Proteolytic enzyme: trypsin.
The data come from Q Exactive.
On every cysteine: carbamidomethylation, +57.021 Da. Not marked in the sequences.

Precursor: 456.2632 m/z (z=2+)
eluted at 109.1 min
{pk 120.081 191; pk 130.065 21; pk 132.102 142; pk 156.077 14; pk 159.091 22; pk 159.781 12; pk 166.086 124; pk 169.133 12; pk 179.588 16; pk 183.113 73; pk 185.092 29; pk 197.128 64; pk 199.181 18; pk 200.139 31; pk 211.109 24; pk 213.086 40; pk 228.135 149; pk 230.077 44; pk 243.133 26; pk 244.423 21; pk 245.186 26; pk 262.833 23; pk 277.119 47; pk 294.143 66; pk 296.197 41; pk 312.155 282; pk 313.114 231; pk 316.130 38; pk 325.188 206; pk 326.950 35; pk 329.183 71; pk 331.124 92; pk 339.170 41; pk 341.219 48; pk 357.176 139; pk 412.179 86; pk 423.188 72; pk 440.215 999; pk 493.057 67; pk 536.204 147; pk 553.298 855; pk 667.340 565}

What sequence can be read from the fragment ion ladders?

Precursor m/z 456.2632, charge 2+, neutral mass 910.512 Da.

Here is the b series, read from the N-terminus and starting from a proton (1.007):
b2 213.086: +212.079 = a mass that would fit D + P
b3 312.155: +99.069 = V
b4 440.215: +128.060 = Q
b5 553.298: +113.083 = L/I
b6 667.340: +114.042 = N
Beyond the last b ion, up to the whole peptide (MH+, less water): 226.17 = possibly L/I + L/I

These steps get as far as <gap 212.079>VQLN<gap 226.17>, leaving the gaps open. Mass does not tell L from I, so L stands for either.

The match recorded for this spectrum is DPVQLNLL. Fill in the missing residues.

Gap 212.079 -> DP (212.080)
Gap 226.17 -> LL (226.168)
Total: 910.512 Da calculated, 910.512 Da from the precursor.

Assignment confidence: confident, 99%
Marked peaks:
ion	m/z
y1	132.102
int PV-CO	169.133
a2	185.092
int PV	197.128
int VQ-CO	200.139
b2	213.086
int VQ	228.135
y2	245.186
b3-H2O	294.143
b3	312.155
int PVQ	325.188
y3-H2O	341.219
b4-NH3	423.188
b4	440.215
b5	553.298
b6	667.340